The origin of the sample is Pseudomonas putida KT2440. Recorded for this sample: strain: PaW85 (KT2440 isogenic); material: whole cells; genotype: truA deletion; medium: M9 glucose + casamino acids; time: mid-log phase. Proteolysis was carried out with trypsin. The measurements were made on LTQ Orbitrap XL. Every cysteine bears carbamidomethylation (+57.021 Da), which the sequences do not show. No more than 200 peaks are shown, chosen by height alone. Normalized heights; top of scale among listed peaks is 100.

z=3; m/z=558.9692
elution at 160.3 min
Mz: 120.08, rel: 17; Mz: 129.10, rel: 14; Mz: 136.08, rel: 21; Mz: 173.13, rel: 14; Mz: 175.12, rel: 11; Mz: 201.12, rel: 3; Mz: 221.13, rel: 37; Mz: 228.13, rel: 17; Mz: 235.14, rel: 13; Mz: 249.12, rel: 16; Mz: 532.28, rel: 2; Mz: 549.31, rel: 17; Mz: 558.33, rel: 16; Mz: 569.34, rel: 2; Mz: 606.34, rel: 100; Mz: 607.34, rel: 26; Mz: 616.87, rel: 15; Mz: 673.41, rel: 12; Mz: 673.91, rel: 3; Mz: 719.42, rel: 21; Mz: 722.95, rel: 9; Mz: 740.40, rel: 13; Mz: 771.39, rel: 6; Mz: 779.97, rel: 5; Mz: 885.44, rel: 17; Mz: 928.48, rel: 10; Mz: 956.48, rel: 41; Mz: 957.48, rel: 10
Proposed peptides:
#1 GRIEISN(deam)GGALGGGLFR (85%)
Modified residues: deamidation on N7; From protein: histidine kinase (PP_0769, Q88PS9); Residues: 210-226; Measured neutral mass: 1673.886 Da; Order taken from the database: G1-I5, S6-N7, G13-F16
Ions assigned: y6 = 606.34, b10 = 956.48, y6 13C = 607.34, y7 = 719.42, b9 = 885.44, int(LGG) = 228.13, immonium F = 120.08, y5 = 549.31, int(IS-CO) = 173.13, y1 = 175.12, b10 13C = 957.48, a10 = 928.48, b7 = 771.39, int(IS) = 201.12, y5-NH3 = 532.28, b5 = 569.34